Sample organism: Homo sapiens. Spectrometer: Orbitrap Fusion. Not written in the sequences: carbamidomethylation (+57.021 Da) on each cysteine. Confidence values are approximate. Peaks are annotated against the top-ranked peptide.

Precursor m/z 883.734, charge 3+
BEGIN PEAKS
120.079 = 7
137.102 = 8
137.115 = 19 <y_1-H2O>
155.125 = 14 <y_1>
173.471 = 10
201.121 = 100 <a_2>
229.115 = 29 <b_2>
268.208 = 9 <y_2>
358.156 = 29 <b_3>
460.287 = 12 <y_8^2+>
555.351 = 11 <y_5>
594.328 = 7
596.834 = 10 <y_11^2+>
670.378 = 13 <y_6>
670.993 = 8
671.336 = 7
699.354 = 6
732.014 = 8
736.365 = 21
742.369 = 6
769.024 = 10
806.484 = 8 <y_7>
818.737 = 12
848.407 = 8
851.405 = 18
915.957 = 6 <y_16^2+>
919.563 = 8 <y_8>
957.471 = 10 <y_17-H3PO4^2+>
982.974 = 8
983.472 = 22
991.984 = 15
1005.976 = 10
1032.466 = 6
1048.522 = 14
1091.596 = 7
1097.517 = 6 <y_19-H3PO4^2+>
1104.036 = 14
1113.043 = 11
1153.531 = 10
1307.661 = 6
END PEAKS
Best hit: DIEIS(+79.97)T(+79.97)EEEK(+8.01)DTGDLK(+8.01)DSSLLK(+8.01)
Certainty: near certain
Mods: phosphorylation on S5, phosphorylation on T6, a heavy SILAC label on K10, a heavy SILAC label on K16 and a heavy SILAC label on K22
Elemental formula: C85[13C]18H175N19[15N]6O50P2
Calculated monoisotopic mass: 2648.1821 Da
Share of listed intensity explained: 52%
Bonds covered: 10 of 21
Protein: La-related protein 7 (LARP7, Q4G0J3)
Organism: Homo sapiens
Stretches of unproven order: D1-I2, I4-T6, E7-D11, T12-D14, S18-L20